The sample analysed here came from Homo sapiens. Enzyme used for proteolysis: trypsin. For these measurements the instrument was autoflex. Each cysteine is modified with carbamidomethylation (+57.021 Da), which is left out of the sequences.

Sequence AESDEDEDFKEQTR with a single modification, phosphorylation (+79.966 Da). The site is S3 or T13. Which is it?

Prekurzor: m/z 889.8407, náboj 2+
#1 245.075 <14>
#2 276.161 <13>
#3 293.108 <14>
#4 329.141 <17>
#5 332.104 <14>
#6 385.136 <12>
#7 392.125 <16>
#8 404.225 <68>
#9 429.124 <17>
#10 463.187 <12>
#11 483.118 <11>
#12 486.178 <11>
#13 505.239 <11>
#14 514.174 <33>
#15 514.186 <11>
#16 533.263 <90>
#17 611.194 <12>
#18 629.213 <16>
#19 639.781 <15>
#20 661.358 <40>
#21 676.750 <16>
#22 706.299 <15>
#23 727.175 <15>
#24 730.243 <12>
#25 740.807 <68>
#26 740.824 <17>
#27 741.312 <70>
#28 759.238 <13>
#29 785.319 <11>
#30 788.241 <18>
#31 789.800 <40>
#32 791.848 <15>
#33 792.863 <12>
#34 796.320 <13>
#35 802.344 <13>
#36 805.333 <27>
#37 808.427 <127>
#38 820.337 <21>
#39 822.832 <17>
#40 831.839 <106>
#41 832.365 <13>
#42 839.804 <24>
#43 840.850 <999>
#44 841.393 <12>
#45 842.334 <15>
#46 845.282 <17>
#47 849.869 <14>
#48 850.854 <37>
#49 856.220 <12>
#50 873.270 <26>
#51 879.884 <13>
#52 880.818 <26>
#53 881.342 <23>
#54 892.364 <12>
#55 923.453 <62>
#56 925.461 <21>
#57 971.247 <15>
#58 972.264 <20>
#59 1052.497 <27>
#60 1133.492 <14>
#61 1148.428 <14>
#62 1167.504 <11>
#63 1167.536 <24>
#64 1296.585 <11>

The peptide is AES(+79.97)DEDEDFKEQTR; the site is S3. S3, not T13, is consistent with y3 at 404.225, y4 at 533.263 and y6 at 808.427.

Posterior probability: 0.99
Peak annotations: y2 = 276.16; y3 = 404.23; y4 = 533.26; y5 = 661.36; y6 = 808.43; y7 = 923.45; y8 = 1052.50; y9 = 1167.54; y10 = 1296.59; y11(2+) = 706.30; y12(2+) = 789.80; b4 = 483.12; b6 = 727.18; b7 = 856.22; b8 = 971.25; y10-H2O(2+) = 639.78; y12-H3PO4(2+) = 740.81; y13-H3PO4(2+) = 805.33; b4-H3PO4 = 385.14; b5-H3PO4 = 514.17; b6-H3PO4 = 629.21; b8-H3PO4 = 873.27; b10-H3PO4 = 1148.43; precursor-H3PO4(2+) = 840.85; internal DE = 245.08; y12-H3PO4(2+) iso1 = 741.31